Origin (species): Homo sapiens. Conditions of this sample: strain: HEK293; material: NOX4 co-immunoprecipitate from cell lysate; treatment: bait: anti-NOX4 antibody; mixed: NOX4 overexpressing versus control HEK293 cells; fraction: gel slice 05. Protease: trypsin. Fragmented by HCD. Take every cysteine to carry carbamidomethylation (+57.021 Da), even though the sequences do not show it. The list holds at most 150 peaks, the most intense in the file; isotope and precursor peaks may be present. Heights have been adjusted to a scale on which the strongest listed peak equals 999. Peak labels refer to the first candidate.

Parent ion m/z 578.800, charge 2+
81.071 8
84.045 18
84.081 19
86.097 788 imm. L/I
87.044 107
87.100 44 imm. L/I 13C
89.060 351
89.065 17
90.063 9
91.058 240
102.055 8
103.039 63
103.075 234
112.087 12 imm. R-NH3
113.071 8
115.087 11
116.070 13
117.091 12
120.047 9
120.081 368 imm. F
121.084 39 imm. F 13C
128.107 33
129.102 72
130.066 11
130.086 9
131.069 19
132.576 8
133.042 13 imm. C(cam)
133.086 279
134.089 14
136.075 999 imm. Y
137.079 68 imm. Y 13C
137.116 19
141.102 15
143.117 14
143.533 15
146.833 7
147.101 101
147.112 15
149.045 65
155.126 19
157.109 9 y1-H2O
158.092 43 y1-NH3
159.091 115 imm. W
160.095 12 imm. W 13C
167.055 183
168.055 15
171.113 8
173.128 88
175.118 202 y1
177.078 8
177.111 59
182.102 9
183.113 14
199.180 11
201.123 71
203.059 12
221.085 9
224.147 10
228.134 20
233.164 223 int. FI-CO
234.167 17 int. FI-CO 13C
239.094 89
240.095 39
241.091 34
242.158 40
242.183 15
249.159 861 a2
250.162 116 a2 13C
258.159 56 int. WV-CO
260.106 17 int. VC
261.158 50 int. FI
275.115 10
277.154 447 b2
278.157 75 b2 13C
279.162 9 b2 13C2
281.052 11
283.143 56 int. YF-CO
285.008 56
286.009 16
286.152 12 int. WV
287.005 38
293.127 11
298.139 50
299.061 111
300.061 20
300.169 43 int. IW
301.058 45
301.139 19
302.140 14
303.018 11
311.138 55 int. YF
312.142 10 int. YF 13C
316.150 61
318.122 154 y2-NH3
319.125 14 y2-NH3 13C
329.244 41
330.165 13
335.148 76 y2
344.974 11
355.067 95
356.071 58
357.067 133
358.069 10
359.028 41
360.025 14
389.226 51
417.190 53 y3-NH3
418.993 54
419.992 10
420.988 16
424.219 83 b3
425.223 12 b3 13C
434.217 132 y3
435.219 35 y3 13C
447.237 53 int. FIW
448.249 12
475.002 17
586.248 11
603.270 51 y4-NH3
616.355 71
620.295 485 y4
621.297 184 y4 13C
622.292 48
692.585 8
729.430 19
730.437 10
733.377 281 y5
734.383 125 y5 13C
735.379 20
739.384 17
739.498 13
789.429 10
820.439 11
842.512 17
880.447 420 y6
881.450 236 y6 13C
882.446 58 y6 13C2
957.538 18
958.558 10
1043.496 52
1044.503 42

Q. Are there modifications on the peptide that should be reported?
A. No, none.

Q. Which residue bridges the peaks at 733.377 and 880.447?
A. The gap equals 147.070 and corresponds to phenylalanine (F), which has a residue mass of 147.068.

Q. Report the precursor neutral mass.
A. 1155.585 Da, obtained as 2 × (m/z − 1.00728).

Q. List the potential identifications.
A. LYFIWVCR
Probability correct: 0.99
Other possibilities: none close